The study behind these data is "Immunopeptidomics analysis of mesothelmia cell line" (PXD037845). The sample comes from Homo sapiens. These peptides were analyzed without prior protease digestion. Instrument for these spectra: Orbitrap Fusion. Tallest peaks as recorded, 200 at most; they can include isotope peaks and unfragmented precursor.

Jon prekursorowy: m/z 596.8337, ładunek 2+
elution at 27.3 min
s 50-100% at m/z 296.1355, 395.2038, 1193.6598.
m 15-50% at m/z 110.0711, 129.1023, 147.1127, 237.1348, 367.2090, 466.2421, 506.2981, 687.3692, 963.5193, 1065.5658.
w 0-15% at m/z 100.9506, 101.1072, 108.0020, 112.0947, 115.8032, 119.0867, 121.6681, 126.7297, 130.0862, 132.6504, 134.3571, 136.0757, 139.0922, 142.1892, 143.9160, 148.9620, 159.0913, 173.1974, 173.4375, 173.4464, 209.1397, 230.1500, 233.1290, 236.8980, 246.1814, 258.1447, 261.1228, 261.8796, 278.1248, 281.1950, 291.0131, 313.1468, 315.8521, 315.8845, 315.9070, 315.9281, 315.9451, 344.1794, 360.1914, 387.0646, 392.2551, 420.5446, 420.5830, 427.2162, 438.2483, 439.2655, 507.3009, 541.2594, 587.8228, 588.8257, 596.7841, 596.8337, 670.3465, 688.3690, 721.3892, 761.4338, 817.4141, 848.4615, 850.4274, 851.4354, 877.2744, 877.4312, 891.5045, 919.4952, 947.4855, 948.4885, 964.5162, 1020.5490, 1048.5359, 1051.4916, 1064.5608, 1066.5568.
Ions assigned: 147.1127 (y1); 246.1814 (y2); 506.2981 (y4); 721.3892 (y6); 850.4274 (y7); 963.5193 (y8); 1064.5608 (y9); 230.1500 (b2); 687.3692 (b6); 947.4855 (b8); 129.1023 (y1-H2O); 130.0862 (y1-NH3); 670.3465 (b6-NH3); 101.1072 (a1); 919.4952 (a8); 587.8228 (precursor-H2O 2+); 596.8337 (precursor 2+); 344.1794 (internal-TLE); 360.1914 (internal-PYV); 136.0757 (imm. Y); 507.3009 (y4 M+1); 688.3690 (b6 M+1); 948.4885 (b8 M+1); 964.5162 (y8 M+1)
Leading candidate: KTLETNPYVK
Estimated probability: 99%
Alternatives: none
Chemical formula: C54H89N13O17
Calculated mass: 1191.6499 Da
Error: +2.4 ppm
Share of listed intensity explained: 35%
Cleavages seen: 7 of 9
Taxon: Homo sapiens